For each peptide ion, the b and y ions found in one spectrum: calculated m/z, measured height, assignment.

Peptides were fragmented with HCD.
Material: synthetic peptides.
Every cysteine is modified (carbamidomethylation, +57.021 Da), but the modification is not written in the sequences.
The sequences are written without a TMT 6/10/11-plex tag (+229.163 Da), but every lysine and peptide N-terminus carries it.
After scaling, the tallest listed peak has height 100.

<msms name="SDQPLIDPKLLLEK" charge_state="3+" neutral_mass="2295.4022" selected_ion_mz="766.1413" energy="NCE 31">
<mz>649.944 998.536 432.229 560.288 869.068 933.097 376.276 505.318 618.402 707.458 726.927 731.486 783.469 840.011 883.509 961.074 770.425 844.570 896.553</mz>
<I>100 45 7 4 4 4 2 2 2 2 2 2 2 2 2 2 1 1 1</I>
<ann>"y7²⁺" "b7" "b2" "b3" "y11²⁺" "y12²⁺" "y1" "y2" "y3" "y8²⁺" "b9²⁺" "y4" "b10²⁺" "b11²⁺" "b6" "b13²⁺" "b5" "y5" "b12²⁺"</ann>
</msms>

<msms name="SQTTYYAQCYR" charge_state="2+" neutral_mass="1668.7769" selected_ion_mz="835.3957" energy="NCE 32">
<mz>810.419 973.483 1044.520 317.202 1225.531 175.119 1353.589 445.261 647.356 1172.578 1023.435 1124.483 860.372 546.308 697.309 1332.609 338.182 626.271 1495.672 498.213</mz>
<I>100 77 74 69 66 65 60 59 56 56 52 51 41 39 35 25 20 20 19 15</I>
<ann>"b5" "b6" "b7" "b1" "y9" "y1" "y10" "b2" "b4" "b8" "y7" "y8" "y6" "b3" "y5" "b9" "y2" "y4" "b10" "y3"</ann>
</msms>

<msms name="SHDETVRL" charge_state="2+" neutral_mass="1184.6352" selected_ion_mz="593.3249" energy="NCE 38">
<mz>569.288 617.362 400.193 527.778 349.669 799.378 698.331 454.261 488.319 317.202 732.389 869.448 898.447 449.727</mz>
<I>100 74 49 40 36 28 26 25 23 21 19 19 19 9</I>
<ann>"b3" "y5" "b5²⁺" "b7²⁺" "b4²⁺" "b5" "b4" "b2" "y4" "b1" "y6" "y7" "b6" "b6²⁺"</ann>
</msms>

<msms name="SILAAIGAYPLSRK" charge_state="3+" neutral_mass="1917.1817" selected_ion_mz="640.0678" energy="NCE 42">
<mz>685.445 614.407 317.202 430.286 543.370 376.276 829.546 1120.668 855.550 415.276 688.417 926.587 744.959 798.529 560.837 652.898 617.379 1233.752 1304.789 496.808 1375.826 992.609 1063.646 619.409 1089.651 310.208 732.493 801.501 266.692 532.327 771.964 1488.910</mz>
<I>100 83 77 60 57 51 34 32 29 28 20 19 17 16 13 12 11 11 11 10 10 9 7 5 5 4 4 4 3 3 3 3</I>
<ann>"b5" "b4" "b1" "b2" "b3" "y1" "y5" "y8" "b7" "y5²⁺" "y11²⁺" "b8" "y12²⁺" "b6" "y8²⁺" "y10²⁺" "y9²⁺" "y9" "y10" "y6²⁺" "y11" "y6" "y7" "y3" "b9" "y3²⁺" "y4" "y13²⁺" "y2²⁺" "y7²⁺" "b13²⁺" "y12"</ann>
</msms>

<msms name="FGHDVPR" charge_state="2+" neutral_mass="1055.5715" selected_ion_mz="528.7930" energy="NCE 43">
<mz>371.240 686.346 175.119 272.172 343.677 434.260 377.239 571.319 680.347 486.267 785.414 623.326 312.167 393.211</mz>
<I>100 94 86 78 62 33 20 15 11 8 5 4 1 1</I>
<ann>"y3" "b4" "y1" "y2" "b4²⁺" "b2" "b1" "b3" "y6" "y4" "b5" "y5" "y5²⁺" "b5²⁺"</ann>
</msms>

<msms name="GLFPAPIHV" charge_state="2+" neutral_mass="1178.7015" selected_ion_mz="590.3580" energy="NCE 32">
<mz>255.145 715.434 925.571 547.344 531.819 465.282 400.276 812.487 644.397 287.192 368.229 633.372 447.266</mz>
<I>100 50 40 34 19 12 9 4 3 2 2 2 1</I>
<ann>"y2" "b5" "b7" "b3" "b8²⁺" "y4" "b2" "b6" "b4" "b1" "y3" "y6" "y8²⁺"</ann>
</msms>

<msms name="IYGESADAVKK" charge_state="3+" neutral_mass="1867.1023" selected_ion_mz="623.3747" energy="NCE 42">
<mz>343.254 452.323 376.276 965.478 506.318 763.435 692.382 588.871 733.534 563.339 681.903 779.414 367.270 416.805 1036.515 509.837 832.602 903.639 1018.666 1135.583 545.355 850.451 746.924 1176.735 1089.703 1362.799</mz>
<I>100 100 77 34 29 27 24 14 14 13 13 11 9 9 9 7 6 6 6 6 5 5 4 4 3 2</I>
<ann>"b1" "y4²⁺" "y1" "b7" "b2" "y10²⁺" "b4" "y7²⁺" "y2" "b3" "y9²⁺" "b5" "y2²⁺" "y3²⁺" "b8" "y5²⁺" "y3" "y4" "y5" "b9" "y6²⁺" "b6" "b10²⁺" "y7" "y6" "y9"</ann>
</msms>

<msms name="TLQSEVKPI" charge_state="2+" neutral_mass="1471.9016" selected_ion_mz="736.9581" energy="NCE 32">
<mz>622.884 331.218 572.361 788.435 444.302 586.413 887.504 901.556 685.481 1029.614 1142.698 229.155 659.393 671.411 1244.761 814.524</mz>
<I>100 15 14 14 13 12 10 10 7 7 7 6 6 5 4 3</I>
<ann>"b7²⁺" "b1" "b3" "b5" "b2" "y3" "b6" "y6" "y4" "y7" "y8" "y2" "b4" "b8²⁺" "b7" "y5"</ann>
</msms>

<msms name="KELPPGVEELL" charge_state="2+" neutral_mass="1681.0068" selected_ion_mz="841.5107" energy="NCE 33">
<mz>719.421 775.963 654.900 829.555 590.379 853.467 540.845 716.471 245.186 1179.750 756.414 587.428 926.608 1080.682 1308.793 1437.835 132.102 512.334</mz>
<I>100 35 32 26 18 17 10 9 4 4 3 2 2 2 2 2 1 1</I>
<ann>"b9²⁺" "b10²⁺" "b8²⁺" "b3" "b7²⁺" "y8" "b6²⁺" "b2" "y2" "b7" "y7" "b1" "b4" "b6" "b8" "b9" "y1" "b5²⁺"</ann>
</msms>

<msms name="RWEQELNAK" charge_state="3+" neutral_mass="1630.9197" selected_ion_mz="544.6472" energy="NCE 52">
<mz>376.276 351.200 447.313 386.271 701.393 561.356 193.639 415.230 479.751 829.452 958.494 572.351 674.440 286.679 536.293 593.314 1071.578</mz>
<I>100 51 48 47 36 33 29 22 22 13 10 9 7 6 3 3 3</I>
<ann>"y1" "b3²⁺" "y2" "b1" "b3" "y3" "b1²⁺" "b4²⁺" "b5²⁺" "b4" "b5" "b2" "y4" "b2²⁺" "b6²⁺" "b7²⁺" "b6"</ann>
</msms>

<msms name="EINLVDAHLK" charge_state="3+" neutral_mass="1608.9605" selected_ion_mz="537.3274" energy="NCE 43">
<mz>489.360 586.340 376.276 699.424 913.519 359.213 472.297 313.713 626.419 812.483 984.556 697.456 798.492 349.232 561.311 911.551 406.745</mz>
<I>100 98 87 47 39 34 30 29 16 11 10 8 7 4 2 2 1</I>
<ann>"y2" "b3" "y1" "b4" "b6" "b1" "b2" "y3²⁺" "y3" "y5" "b7" "y4" "b5" "y4²⁺" "b8²⁺" "y6" "y5²⁺"</ann>
</msms>